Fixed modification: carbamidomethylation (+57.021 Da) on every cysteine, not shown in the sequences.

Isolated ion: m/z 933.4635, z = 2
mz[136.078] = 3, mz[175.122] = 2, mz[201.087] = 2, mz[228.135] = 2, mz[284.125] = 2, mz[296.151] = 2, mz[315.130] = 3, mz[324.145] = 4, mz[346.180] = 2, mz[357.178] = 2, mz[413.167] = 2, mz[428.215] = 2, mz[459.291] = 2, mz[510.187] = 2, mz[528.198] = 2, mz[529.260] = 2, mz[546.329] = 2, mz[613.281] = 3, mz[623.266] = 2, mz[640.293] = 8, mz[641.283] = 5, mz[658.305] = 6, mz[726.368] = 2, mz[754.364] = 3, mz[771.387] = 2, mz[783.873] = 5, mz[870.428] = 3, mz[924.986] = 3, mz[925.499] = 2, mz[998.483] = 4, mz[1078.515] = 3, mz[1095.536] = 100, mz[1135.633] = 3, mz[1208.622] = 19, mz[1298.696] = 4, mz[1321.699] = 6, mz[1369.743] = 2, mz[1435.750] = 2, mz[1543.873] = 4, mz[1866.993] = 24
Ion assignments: 175.12 (y1 +R); 870.43 (y6); 998.48 (y8 +GA); 1095.54 (y9 +P); 1208.62 (y10 +L); 1321.70 (y11 +L); 1435.75 (y12 +N); 658.31 (b6); 771.39 (b7 +L); 1078.52 (y9-NH3); 284.13 (b3-H2O); 413.17 (b4-H2O); 528.20 (b5-NH3); 640.29 (b6-H2O); 641.28 (b6-NH3); 754.36 (b7-NH3); 201.09 (internal-AE); 228.14 (internal-NL); 315.13 (internal-AEN); 357.18 (internal-ENL); 428.22 (internal-AENL); 136.08 (immonium Y)
Proposed sequence: ETAENLLPGATFHYFR (90%)
Calculated mass: 1864.9108 Da | Matched intensity: 72% | Bonds covered: 7 of 15 | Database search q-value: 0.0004 | Source protein: Tripeptidyl-peptidase 1 (NEMVEDRAFT_v1g242624, A7S3J9) | Protein positions: 140-155 | Protein's organism: Nematostella vectensis | Precursor neutral mass: 1864.912 Da

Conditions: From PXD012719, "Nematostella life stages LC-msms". Source organism: Nematostella vectensis. Proteins were subjected to digestion with trypsin. MS used: Q Exactive. Fragments with a clear isotope pattern were recalculated as singly charged ions.